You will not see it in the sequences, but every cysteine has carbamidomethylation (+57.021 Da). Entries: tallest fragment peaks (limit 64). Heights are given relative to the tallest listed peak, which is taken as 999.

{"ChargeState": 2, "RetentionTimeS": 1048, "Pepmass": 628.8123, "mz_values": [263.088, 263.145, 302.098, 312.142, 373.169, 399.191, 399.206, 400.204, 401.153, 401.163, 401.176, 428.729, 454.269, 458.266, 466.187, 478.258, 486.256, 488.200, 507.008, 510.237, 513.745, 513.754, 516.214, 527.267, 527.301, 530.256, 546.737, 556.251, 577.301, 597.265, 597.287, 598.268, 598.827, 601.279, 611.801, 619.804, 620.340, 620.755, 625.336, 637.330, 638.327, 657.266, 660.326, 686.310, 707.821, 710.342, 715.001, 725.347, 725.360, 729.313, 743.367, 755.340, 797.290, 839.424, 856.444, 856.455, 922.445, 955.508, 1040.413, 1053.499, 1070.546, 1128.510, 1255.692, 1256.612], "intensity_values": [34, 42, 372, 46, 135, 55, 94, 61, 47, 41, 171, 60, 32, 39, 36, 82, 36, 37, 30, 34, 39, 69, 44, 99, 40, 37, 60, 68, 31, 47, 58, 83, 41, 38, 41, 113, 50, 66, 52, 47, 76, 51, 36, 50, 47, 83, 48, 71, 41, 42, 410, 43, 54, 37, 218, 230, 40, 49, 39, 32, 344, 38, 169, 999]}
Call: GEDVISEKHDK (near certain)
Modifications: none
Precursor mass error: +4.5 ppm
Bond coverage: 7 of 10
Protein match: DUF3276 family protein (D1631_17570, A0A3M7TJG7)
Residues: 86-96
Protein's organism: Chryseobacterium nematophagum
Measured neutral mass: 1255.610 Da
Assignments: y_3 = 399.191 | y_4 = 527.301 | y_6 = 743.367 | y_7 = 856.455 | y_7^2+ = 428.729 | y_8 = 955.508 | y_8^2+ = 478.258 | y_9 = 1070.546 | b_3 = 302.098 | b_4 = 401.163 | b_6 = 601.279 | y_5-18 = 638.327 | y_6-18 = 725.360 | y_7-17 = 839.424 | y_9-17^2+ = 527.267 | a_4 = 373.169 | parent-18^2+ = 619.804 | parent = 1256.612

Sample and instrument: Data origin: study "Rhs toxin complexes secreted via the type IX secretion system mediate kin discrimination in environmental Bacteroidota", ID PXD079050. The sample comes from Chryseobacterium nematophagum. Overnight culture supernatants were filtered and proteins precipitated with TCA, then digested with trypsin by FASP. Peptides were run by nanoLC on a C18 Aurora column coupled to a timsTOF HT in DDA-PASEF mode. Sample details: material: culture supernatant (secreted proteins); genotype: wild type; time: overnight culture; extract: TCA precipitation. Proteolysis: trypsin. Spectrometer: timsTOF HT.